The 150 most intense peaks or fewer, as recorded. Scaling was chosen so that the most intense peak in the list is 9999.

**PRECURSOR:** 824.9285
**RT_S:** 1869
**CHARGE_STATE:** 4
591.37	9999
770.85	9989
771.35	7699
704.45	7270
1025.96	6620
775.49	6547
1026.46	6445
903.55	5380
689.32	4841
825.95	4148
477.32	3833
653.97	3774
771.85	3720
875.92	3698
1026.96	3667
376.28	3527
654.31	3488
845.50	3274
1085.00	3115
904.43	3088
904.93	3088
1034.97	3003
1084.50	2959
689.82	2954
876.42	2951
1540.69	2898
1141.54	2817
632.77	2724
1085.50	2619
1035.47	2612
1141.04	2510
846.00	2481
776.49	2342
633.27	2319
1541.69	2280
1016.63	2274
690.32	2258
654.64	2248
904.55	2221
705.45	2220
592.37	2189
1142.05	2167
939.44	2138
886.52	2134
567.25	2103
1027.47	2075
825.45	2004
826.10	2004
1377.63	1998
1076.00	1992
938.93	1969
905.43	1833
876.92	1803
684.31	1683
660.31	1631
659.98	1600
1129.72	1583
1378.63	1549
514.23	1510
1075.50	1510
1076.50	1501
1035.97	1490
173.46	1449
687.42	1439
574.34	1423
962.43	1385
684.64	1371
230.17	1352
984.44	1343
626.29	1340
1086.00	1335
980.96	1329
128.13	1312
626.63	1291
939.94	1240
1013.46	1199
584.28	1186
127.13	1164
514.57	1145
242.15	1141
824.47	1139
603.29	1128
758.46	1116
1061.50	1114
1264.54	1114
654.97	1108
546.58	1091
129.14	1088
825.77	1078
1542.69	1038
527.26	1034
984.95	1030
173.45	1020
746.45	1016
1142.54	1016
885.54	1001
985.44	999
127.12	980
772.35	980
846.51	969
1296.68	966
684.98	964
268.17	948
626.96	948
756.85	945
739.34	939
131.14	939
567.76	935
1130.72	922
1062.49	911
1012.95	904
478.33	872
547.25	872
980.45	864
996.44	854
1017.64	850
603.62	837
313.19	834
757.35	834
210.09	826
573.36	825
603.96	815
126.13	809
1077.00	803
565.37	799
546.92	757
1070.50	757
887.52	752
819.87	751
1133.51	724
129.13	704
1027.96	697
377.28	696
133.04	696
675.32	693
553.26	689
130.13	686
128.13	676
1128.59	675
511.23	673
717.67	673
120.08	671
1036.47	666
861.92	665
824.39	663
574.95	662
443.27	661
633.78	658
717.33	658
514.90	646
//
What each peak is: 376.28 is y1; 477.32 is y2; 591.37 is y3; 704.45 is y4; 775.49 is y5; 903.55 is y6; 1016.63 is y7; 1129.72 is y8; 527.26 is b2; 739.34 is b4; 996.44 is b6; 1133.51 is b7; 567.25 is b7++; 1264.54 is b8; 632.77 is b8++; 1377.63 is b9; 689.32 is b9++; 1540.69 is b10; 770.85 is b10++; 514.23 is b10+++; 546.58 is b11+++; 875.92 is b12++; 584.28 is b12+++; 904.43 is b13++; 603.29 is b13+++; 984.44 is b14++; 1034.97 is b15++; 1084.50 is b16++; 1141.04 is b17++; 573.36 is y3-H2O; 574.34 is y3-NH3; 687.42 is y4-NH3; 758.46 is y5-NH3; 885.54 is y6-H2O; 886.52 is y6-NH3; 443.27 is y6-H2O++; 1025.96 is b15-H2O++; 1075.50 is b16-H2O++; 242.15 is int IQ; 268.17 is int PLG; 313.19 is int IQA; 511.23 is int EHMI; 133.04 is imm. C(cam); 230.17 is tag ion; 126.13 is reporter; 127.12 is reporter; 127.13 is reporter; 128.13 is reporter; 128.13 is reporter; 129.13 is reporter; 129.14 is reporter; 130.13 is reporter; 131.14 is reporter; 377.28 is y1 13C; 478.33 is y2 13C; 514.57 is b10+++ 13C; 514.90 is b10+++ 13C2; 546.92 is b11+++ 13C; 547.25 is b11+++ 13C2; 567.76 is b7++ 13C; 592.37 is y3 13C; 603.62 is b13+++ 13C; 603.96 is b13+++ 13C2; 633.27 is b8++ 13C; 633.78 is b8++ 13C2; 689.82 is b9++ 13C; 690.32 is b9++ 13C2; 705.45 is y4 13C; 771.35 is b10++ 13C; 771.85 is b10++ 13C2; 772.35 is b10++ 13C3; 776.49 is y5 13C; 876.42 is b12++ 13C; 876.92 is b12++ 13C2; 887.52 is y6-NH3 13C; 904.55 is y6 13C; 904.93 is b13++ 13C; 905.43 is b13++ 13C2; 984.95 is b14++ 13C; 985.44 is b14++ 13C2; 1017.64 is y7 13C; 1026.46 is b15-H2O++ 13C; 1026.96 is b15-H2O++ 13C2; 1027.47 is b15-H2O++ 13C3; 1035.47 is b15++ 13C; 1035.97 is b15++ 13C2; 1036.47 is b15++ 13C3; 1076.00 is b16-H2O++ 13C; 1076.50 is b16-H2O++ 13C2; 1077.00 is b16-H2O++ 13C3; 1085.00 is b16++ 13C; 1085.50 is b16++ 13C2; 1086.00 is b16++ 13C3; 1130.72 is y8 13C; 1141.54 is b17++ 13C; 1142.05 is b17++ 13C2; 1142.54 is b17++ 13C3; 1378.63 is b9 13C; 1541.69 is b10 13C; 1542.69 is b10 13C2
First choice: [+229.1629]-C[+57.0215]HPDQEHMIYPLGC[+57.0215]TVLIQAINTK[+229.1629]
How sure: almost certain, 99%
Modifications: a TMT 6/10/11-plex tag on the N-terminus, carbamidomethylation on C1, carbamidomethylation on C14 and a TMT 6/10/11-plex tag on K24 | Molecular formula: C139[13C]8H236N36[15N]2O41S3 | Calculated monoisotopic mass: 3295.6921 Da | Precursor error: -2.2 ppm | Intensity explained: 76% | Bond coverage: 20 of 23 | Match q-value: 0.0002 | Organism: Homo sapiens | Observed mass: 3295.685 Da | Stretches of unproven order: C1-H2, P3-D4, Q5-E6

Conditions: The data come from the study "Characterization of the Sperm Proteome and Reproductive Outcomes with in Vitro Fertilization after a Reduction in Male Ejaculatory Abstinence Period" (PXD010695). organism=Homo sapiens. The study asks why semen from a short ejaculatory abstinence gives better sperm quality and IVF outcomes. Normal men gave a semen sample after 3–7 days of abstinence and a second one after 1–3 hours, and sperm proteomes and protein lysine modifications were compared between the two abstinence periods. Conditions of this sample: material: sperm from semen; clinical group: normal. Proteins were digested with trypsin. Spectra from Orbitrap Fusion, fragmentation method HCD.